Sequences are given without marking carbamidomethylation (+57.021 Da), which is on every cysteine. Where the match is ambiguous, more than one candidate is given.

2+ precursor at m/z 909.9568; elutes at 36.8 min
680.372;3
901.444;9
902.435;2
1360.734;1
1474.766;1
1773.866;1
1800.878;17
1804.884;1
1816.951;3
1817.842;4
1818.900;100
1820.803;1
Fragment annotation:
p 1818.90
p-NH3++ 901.44
y_12++ 680.37
y_13 1474.77
Ranked matches: {"QSEDVLIFGGDQ(+0.98)TPRR": 0.50}
Neutral mass: 1817.899 Da

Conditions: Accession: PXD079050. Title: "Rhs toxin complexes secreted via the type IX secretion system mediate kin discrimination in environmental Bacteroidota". Sampled organism(s): Chryseobacterium nematophagum. Sample details: material: culture supernatant (secreted proteins); time: overnight culture; extract: TCA precipitation. Digest: trypsin. Instrument for these spectra: timsTOF HT.